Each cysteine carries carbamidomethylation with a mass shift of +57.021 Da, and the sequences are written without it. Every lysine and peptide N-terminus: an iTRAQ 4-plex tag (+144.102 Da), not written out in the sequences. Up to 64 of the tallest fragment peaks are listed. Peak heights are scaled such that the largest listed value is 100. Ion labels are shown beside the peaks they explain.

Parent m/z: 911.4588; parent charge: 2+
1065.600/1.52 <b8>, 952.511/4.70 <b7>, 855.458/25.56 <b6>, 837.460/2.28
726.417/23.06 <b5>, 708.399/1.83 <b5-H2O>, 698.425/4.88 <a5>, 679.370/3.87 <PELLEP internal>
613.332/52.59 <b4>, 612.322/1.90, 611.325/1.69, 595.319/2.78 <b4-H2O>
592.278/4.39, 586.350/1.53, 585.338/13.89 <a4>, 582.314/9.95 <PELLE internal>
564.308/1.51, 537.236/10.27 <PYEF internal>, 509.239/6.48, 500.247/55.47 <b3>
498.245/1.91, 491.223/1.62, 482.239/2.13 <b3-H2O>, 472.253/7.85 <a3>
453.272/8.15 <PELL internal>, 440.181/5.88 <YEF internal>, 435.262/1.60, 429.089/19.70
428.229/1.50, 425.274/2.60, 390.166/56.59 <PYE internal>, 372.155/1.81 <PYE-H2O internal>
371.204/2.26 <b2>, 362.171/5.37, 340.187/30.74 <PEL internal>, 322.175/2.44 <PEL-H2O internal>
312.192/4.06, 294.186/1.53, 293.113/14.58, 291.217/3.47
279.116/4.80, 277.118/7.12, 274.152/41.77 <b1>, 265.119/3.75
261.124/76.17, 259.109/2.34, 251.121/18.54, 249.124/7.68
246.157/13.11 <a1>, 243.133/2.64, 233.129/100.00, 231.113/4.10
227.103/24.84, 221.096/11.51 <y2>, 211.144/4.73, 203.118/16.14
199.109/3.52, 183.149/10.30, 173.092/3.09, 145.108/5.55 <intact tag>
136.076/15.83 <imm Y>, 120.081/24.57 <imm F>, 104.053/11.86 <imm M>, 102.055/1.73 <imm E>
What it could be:
#1 EPELLEPIPYEFMA - very strong, 99%
Modified residues: only the fixed ones; Theoretical neutral mass: 1820.9028 Da; Backbone bonds with an ion: 9 of 13; Species: Homo sapiens; Measured neutral mass: 1820.903 Da; Stretches of unproven order: P9-F12, M13-A14

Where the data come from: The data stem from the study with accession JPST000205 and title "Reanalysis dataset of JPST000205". Sample: Homo sapiens. Quantitative proteomics comparing a metastatic clone of the colorectal cancer cell line HCT116 with its non-metastatic parent clone. Samples were iTRAQ 4-plex labelled (metastatic: 116/117. The sample: strain: HCT116; material: cells; health: colorectal cancer; itraq mix: metastatic clone (116, 117) vs non-metastatic parent clone (114, 115). Peptides were produced with trypsin as the protease. Run on LTQ Orbitrap Velos.